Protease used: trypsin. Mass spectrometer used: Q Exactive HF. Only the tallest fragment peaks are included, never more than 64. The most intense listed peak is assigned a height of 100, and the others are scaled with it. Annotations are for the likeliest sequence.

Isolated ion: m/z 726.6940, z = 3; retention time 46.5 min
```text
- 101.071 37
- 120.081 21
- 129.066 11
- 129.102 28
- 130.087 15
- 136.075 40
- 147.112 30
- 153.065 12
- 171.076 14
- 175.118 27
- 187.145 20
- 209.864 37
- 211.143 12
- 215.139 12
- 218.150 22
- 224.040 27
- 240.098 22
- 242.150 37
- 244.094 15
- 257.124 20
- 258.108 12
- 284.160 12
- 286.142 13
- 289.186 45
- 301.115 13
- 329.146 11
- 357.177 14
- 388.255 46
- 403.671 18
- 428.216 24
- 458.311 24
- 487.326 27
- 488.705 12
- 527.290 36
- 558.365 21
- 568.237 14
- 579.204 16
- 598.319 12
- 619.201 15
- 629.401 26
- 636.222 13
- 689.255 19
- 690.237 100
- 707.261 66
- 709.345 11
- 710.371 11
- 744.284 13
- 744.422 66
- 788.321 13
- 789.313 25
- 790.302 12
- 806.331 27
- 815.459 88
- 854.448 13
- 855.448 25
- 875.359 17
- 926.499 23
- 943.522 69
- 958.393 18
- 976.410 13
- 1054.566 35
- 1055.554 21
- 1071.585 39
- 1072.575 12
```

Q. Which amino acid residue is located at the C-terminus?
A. Lysine, K.

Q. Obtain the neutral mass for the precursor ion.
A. The neutral mass is 2177.060 Da, from (m/z − 1.00728) × 3.

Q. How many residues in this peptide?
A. 21 amino acid residues.

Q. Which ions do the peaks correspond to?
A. b6-NH3 (690.237), y9 (815.459), y10 (943.522), y8 (744.422), b6 (707.261), y4 (388.255), y3 (289.186), Y immonium (136.075), y11 (1071.585), int. LQ (242.150), a1 (101.071), y11-H2O^2 (527.290), y11-NH3 (1054.566), y1 (147.112), y1-H2O (129.102), b7 (806.331), y5 (487.326), y7 (629.401), b7-NH3 (789.313), y10-NH3 (926.499), y2 (218.150), y6 (558.365), int. QQ (257.124), int. TL-CO (187.145), b6-H2O (689.255), b8-H2O (875.359), y1-NH3 (130.087), b5-NH3 (619.201), b2 (244.094), int. DAAV (357.177), b7-H2O (788.321), b5 (636.222), b9-H2O (976.410), int. DNA (301.115), int. TL (215.139), int. ADA (258.108), int. ADAA (329.146)

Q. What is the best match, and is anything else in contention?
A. QDYDNAVSTLQQADAAVVAAK, probability 99%

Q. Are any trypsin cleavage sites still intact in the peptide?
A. None were missed.